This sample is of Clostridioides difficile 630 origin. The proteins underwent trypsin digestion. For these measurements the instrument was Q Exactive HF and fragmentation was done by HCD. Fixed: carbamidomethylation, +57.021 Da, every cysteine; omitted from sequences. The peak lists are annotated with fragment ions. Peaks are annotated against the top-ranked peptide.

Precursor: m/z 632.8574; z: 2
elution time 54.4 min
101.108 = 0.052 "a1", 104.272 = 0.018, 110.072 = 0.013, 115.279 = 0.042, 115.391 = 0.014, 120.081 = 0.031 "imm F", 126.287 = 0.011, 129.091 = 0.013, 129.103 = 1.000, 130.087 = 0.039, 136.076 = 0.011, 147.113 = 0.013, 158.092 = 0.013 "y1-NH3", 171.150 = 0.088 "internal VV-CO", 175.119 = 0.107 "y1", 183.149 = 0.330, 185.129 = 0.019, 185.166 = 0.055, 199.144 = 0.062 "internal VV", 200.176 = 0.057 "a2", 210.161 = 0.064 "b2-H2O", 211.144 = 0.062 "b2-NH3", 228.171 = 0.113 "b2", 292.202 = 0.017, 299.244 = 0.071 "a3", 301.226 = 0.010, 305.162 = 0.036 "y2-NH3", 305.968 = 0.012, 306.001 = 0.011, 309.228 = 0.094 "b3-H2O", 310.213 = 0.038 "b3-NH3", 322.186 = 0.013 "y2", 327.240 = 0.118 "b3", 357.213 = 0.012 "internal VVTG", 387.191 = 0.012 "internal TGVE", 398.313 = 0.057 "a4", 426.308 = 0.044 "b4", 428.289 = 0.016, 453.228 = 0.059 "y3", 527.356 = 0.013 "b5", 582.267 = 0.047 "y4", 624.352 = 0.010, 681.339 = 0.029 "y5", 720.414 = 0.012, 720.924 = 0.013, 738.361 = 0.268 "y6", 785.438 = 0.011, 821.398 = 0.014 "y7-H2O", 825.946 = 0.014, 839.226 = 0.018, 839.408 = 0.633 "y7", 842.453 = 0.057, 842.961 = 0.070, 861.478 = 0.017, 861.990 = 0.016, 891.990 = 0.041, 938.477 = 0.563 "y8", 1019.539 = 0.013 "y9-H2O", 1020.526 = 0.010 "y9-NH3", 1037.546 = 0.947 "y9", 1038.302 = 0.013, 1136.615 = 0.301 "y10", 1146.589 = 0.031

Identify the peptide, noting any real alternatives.
* KVVVTGVEMFR - 99%

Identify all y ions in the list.
y1, y2, y3, y4, y5, y6, y7, y8, y9 and y10.